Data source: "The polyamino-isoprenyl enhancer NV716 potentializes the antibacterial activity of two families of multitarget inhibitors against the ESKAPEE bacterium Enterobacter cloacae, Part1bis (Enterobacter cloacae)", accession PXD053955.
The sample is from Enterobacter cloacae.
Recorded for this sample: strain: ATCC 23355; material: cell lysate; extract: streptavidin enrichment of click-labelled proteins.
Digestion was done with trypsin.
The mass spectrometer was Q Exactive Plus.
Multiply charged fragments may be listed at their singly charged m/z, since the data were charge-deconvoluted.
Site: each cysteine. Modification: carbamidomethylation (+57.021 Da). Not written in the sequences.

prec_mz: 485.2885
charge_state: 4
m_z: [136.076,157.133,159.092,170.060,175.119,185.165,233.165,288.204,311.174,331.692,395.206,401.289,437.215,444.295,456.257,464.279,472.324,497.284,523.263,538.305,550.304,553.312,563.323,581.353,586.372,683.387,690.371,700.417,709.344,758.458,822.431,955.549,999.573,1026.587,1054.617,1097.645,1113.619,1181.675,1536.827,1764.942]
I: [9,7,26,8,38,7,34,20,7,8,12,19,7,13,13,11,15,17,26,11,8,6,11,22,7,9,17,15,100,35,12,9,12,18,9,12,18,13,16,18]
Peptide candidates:
* MERKPTLVVALGGNALLR (confidence 99%)
Modified residues: none; Chemical formula: C85H152N26O23S; Calculated mass: 1937.1244 Da; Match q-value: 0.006; Protein match: Carbamate kinase (arcC, A0AB37VJH9); Position in protein: 1-18; Protein's organism: Enterobacter cloacae; Neutral mass: 1937.125 Da
Peaks accounted for: 175.119 = y1; 288.204 = y2; 401.289 = y3; 472.324 = y4; 586.372 = y5; 700.417 = y7; 955.549 = b8; 1054.617 = b9; 563.323 = b10(2+); 683.387 = y7-NH3